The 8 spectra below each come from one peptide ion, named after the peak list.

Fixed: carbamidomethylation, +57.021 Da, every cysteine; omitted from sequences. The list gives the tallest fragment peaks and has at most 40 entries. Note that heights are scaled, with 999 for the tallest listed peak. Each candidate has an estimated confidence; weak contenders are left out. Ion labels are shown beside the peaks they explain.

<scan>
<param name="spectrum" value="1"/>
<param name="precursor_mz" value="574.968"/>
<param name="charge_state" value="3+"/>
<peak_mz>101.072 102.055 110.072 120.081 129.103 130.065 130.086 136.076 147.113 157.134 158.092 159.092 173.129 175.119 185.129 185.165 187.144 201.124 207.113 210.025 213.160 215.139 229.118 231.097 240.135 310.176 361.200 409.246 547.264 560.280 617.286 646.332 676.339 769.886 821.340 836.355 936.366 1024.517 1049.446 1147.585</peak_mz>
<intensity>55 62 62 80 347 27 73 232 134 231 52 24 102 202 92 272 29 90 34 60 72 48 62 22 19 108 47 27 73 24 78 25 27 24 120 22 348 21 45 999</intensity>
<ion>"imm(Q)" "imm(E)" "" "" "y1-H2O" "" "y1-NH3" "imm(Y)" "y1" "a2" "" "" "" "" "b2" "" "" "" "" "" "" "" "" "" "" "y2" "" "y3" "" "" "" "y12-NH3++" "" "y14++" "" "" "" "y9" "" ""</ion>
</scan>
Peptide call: ALTEQGVKDGSEVVYK [strong, 90%]
Molecular formula: C75H123N19O27
Explained intensity: 32%

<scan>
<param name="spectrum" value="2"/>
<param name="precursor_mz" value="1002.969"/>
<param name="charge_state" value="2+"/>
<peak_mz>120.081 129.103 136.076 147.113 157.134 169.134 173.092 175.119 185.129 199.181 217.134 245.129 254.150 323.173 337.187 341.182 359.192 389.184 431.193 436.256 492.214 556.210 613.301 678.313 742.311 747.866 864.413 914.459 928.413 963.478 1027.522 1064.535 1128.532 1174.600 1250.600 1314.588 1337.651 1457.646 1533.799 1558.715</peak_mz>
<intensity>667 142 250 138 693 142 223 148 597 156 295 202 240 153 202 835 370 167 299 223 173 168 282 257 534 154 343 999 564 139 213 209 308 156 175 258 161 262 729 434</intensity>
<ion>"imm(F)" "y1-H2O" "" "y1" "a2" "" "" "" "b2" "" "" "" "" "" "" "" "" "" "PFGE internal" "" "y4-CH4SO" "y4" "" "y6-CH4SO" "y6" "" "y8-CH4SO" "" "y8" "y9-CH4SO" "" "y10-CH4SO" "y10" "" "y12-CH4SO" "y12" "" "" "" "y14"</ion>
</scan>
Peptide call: ALFDPFGETVSVSVM[Oxidation]M[Oxidation]DK [strong, 90%]
Molecular formula: C88H137N19O30S2
Explained intensity: 48%

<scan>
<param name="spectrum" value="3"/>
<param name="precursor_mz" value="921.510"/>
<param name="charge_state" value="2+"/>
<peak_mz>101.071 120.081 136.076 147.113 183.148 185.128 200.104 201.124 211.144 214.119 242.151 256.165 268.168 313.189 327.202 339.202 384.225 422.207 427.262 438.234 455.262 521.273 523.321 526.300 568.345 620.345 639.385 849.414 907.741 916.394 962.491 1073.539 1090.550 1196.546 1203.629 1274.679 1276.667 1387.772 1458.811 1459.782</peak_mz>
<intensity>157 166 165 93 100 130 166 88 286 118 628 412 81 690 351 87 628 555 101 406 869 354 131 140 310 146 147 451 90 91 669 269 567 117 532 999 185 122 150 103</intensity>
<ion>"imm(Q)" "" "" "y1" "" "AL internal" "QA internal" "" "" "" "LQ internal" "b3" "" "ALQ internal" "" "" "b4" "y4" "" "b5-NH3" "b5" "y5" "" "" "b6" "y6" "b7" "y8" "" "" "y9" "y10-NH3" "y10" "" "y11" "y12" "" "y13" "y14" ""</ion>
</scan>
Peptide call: AALQAIALQLNDVVGSMK [very strong, 99%]
Molecular formula: C80H140N22O25S
Explained intensity: 80%

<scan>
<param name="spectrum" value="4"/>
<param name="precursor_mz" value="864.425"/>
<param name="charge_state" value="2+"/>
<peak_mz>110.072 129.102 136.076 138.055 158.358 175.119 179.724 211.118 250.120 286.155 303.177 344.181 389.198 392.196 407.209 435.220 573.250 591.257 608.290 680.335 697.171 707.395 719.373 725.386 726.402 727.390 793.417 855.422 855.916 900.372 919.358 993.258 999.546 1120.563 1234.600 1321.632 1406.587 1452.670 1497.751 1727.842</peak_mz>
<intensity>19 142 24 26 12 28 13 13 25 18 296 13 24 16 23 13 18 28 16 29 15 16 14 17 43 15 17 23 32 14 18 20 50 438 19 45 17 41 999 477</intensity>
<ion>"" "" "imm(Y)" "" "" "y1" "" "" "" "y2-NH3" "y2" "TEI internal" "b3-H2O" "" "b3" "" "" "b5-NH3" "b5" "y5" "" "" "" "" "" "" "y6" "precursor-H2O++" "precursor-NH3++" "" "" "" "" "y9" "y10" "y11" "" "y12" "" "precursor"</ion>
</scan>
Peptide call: KFMSNPTEIYVDQR [very strong, 99%]
Molecular formula: C76H118N20O24S
Explained intensity: 51%

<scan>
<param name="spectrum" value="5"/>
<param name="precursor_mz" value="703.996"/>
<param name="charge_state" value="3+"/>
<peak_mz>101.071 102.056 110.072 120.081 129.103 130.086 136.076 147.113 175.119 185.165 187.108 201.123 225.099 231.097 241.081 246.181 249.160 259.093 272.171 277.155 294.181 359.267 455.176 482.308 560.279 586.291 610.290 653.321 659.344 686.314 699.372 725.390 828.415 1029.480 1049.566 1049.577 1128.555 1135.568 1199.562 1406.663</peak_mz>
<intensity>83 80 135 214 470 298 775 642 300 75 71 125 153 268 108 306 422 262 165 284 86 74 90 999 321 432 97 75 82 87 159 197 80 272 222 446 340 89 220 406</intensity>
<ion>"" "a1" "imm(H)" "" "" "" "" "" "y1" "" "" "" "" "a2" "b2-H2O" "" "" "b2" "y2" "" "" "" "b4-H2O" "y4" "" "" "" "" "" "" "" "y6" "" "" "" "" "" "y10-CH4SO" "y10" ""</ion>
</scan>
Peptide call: EEVDISHTPETM[Oxidation]NEPLPR [strong, 90%]
Molecular formula: C88H140N24O34S
Explained intensity: 29%

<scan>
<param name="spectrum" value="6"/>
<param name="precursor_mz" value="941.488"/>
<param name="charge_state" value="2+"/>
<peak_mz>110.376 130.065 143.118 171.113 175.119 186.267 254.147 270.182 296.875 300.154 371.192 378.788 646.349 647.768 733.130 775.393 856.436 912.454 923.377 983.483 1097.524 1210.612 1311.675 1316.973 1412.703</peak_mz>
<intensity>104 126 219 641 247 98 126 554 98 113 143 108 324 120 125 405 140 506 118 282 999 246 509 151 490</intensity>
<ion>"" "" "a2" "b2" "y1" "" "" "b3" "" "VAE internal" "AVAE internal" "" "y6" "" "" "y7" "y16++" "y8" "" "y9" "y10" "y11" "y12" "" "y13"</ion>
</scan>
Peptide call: VAVAETTLNAHESAELAR [very strong, 99%]
Molecular formula: C79H132N24O29
Explained intensity: 83%

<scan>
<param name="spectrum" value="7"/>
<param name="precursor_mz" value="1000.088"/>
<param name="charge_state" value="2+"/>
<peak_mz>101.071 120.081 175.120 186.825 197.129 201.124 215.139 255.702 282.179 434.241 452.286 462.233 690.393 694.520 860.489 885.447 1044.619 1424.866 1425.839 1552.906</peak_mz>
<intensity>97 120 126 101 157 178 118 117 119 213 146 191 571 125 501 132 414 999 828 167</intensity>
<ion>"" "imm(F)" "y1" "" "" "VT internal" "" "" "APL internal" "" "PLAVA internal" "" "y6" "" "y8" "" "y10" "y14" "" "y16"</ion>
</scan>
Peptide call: GYIIGAPLAVALGIPFVTAR [strong, 90%]
Molecular formula: C96H155N23O23
Explained intensity: 62%

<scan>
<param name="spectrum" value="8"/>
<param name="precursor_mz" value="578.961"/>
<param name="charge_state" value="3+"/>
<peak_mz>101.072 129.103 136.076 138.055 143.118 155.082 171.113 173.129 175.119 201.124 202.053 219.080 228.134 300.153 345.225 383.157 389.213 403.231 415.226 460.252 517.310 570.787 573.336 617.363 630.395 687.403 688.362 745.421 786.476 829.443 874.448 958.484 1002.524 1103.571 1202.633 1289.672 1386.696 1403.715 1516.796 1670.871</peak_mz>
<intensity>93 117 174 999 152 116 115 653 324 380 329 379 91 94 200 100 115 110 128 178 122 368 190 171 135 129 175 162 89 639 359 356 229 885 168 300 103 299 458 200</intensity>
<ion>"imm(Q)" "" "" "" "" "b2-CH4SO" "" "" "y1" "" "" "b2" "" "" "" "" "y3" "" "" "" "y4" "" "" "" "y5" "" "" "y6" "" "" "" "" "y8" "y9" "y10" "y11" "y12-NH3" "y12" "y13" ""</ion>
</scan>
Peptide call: AM[Oxidation]LNSVTQEDLKVDR [very strong, 99%]
Molecular formula: C71H123N21O27S
Explained intensity: 37%

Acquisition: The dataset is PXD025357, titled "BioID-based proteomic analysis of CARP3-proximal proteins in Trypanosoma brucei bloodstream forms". The sample was prepared from Trypanosoma brucei. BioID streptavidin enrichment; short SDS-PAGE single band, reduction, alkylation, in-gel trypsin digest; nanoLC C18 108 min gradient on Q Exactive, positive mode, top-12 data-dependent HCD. Digestion was done with trypsin. Measured on Q Exactive. Fragments with a clear isotope pattern were recalculated as singly charged ions.